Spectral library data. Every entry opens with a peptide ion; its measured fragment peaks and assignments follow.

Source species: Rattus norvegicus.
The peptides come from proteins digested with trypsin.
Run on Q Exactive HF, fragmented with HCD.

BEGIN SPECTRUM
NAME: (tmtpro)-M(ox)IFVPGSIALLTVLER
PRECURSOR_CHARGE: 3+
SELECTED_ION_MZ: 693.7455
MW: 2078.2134
# | Mass | norm. int. | Annotation
----- | ----- | ----- | -----
1 | 120.081 | 100 | F immonium
2 | 136.076 | 22 | 
3 | 155.081 | 16 | 
4 | 157.134 | 5 | 
5 | 158.092 | 5 | y1-NH3
6 | 159.092 | 7 | 
7 | 173.129 | 10 | 
8 | 175.119 | 45 | y1
9 | 180.102 | 5 | 
10 | 185.128 | 6 | 
11 | 197.128 | 5 | 
12 | 201.123 | 8 | 
13 | 209.836 | 15 | 
14 | 212.139 | 5 | 
15 | 214.118 | 4 | 
16 | 215.139 | 6 | 
17 | 224.103 | 21 | PGS-H2O internal
18 | 226.082 | 4 | 
19 | 226.628 | 6 | 
20 | 230.170 | 14 | 
21 | 233.180 | 4 | 
22 | 242.113 | 19 | PGS internal
23 | 243.134 | 6 | 
24 | 244.093 | 10 | 
25 | 258.091 | 10 | 
26 | 272.172 | 5 | 
27 | 277.085 | 4 | 
28 | 280.165 | 5 | 
29 | 287.135 | 6 | y2-NH3
30 | 296.196 | 4 | 
31 | 304.028 | 8 | 
32 | 304.162 | 4 | y2
33 | 305.214 | 21 | intact tag
34 | 309.191 | 8 | 
35 | 315.130 | 8 | 
36 | 316.165 | 4 | 
37 | 323.225 | 5 | 
38 | 327.202 | 9 | 
39 | 336.704 | 5 | 
40 | 337.186 | 7 | 
41 | 348.256 | 5 | 
42 | 352.198 | 10 | 
43 | 369.224 | 36 | 
44 | 371.174 | 8 | 
45 | 376.251 | 21 | 
46 | 388.251 | 10 | 
47 | 388.287 | 6 | 
48 | 390.303 | 5 | 
49 | 400.219 | 4 | y3-NH3
50 | 404.283 | 5 | 
51 | 408.223 | 4 | 
52 | 417.245 | 4 | y3
53 | 418.298 | 23 | 
54 | 426.234 | 6 | PGSIA internal
55 | 451.320 | 22 | 
56 | 452.249 | 37 | b1
57 | 475.320 | 17 | 
58 | 482.309 | 4 | 
59 | 501.335 | 11 | b2-CH4SO
60 | 516.314 | 6 | y4
61 | 523.793 | 8 | 
62 | 537.339 | 8 | a2
63 | 547.341 | 15 | 
64 | 561.319 | 4 | 
65 | 564.367 | 4 | 
66 | 565.334 | 38 | b2
67 | 569.340 | 9 | 
68 | 589.363 | 20 | 
69 | 617.361 | 16 | y5
70 | 620.408 | 6 | 
71 | 641.343 | 4 | 
72 | 647.404 | 5 | 
73 | 648.404 | 20 | b3-CH4SO
74 | 658.370 | 18 | 
75 | 672.399 | 10 | 
76 | 675.399 | 40 | 
77 | 684.408 | 5 | 
78 | 690.410 | 18 | 
79 | 698.383 | 6 | 
80 | 712.402 | 29 | b3
81 | 730.446 | 18 | y6
82 | 747.472 | 12 | b4-CH4SO
83 | 781.418 | 8 | 
84 | 783.475 | 6 | a4
85 | 794.473 | 4 | 
86 | 803.495 | 7 | 
87 | 809.435 | 6 | 
88 | 811.471 | 30 | b4
89 | 822.468 | 17 | 
90 | 843.529 | 15 | y7
91 | 878.455 | 23 | 
92 | 894.501 | 9 | 
93 | 914.566 | 24 | y8
94 | 921.535 | 4 | 
95 | 977.525 | 4 | 
96 | 990.557 | 13 | 
97 | 1008.566 | 6 | 
98 | 1094.619 | 10 | 
99 | 1171.705 | 7 | y11
100 | 1268.756 | 16 | y12
END SPECTRUM
Estimated confidence: near certain